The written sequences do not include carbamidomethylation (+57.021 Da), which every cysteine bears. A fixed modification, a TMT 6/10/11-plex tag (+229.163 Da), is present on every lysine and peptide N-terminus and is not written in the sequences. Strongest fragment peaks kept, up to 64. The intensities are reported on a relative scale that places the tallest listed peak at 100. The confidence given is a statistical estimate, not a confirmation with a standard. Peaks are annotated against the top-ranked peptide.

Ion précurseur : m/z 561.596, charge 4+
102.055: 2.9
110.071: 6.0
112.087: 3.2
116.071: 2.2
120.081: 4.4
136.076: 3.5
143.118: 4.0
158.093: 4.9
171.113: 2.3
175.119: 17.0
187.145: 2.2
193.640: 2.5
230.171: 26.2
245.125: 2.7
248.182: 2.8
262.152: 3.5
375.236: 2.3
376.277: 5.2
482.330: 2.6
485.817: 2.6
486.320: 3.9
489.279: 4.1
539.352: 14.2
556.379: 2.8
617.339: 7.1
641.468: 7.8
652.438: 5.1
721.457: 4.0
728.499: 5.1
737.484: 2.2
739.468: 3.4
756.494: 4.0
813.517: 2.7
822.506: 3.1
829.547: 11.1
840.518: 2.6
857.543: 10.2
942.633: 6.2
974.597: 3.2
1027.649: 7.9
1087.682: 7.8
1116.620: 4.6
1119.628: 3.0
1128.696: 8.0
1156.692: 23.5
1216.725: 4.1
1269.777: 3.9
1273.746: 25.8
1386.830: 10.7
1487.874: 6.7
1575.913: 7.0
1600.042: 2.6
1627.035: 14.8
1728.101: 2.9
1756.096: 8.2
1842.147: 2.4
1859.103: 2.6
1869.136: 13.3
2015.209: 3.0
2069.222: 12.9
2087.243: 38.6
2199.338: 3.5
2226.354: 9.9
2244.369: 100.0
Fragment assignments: 102.06 imm. E, 112.09 imm. R-17, 143.12 int. LG-28, 158.09 y1-17, 171.11 int. LG, 175.12 y1, 193.64 b1^2, 230.17 whole tag, 245.13 y2-17, 262.15 y2, 375.24 y3, 482.33 b2-17, 485.82 b7^2, 489.28 y4, 539.35 b3-17, 556.38 b3, 617.34 y5, 652.44 b4-17, 728.50 a5, 739.47 b5-17, 756.49 b5, 829.55 a6, 840.52 b6-17, 857.54 b6, 974.60 y6, 1027.65 b8, 1087.68 y7, 1128.70 a9, 1156.69 b9, 1216.73 y8, 1269.78 b10, 1273.75 y9, 1386.83 y10, 1487.87 y11, 1627.04 b11, 1869.14 b13
Best hit: RLGLSTLGELKQNLSR
Probability: 0.99
Chemical formula: C92[13C]8H177N27[15N]2O28 | Bonds covered: 13 of 15 | Protein: Tumor protein D54 (TPD52L2, O43399) | Position in protein: 80-95 | Organism: Homo sapiens

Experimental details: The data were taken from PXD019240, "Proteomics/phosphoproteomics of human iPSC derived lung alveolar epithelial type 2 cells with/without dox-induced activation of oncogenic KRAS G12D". Sample organism: Homo sapiens. Sample conditions: strain: iPSC line with NKX2-1 GFP and SFTPC tdTomato reporters; material: iPSC-derived alveolar epithelial type 2 cells; genotype: doxycycline-inducible KRAS G12D in AAVS1; extract: whole proteome; tmt mix: doxycycline vs vehicle. The peptides come from proteins digested with trypsin. The spectra were recorded on Q Exactive HF-X. Fragment m/z values are singly charged equivalents where a charge could be assigned, and as recorded otherwise.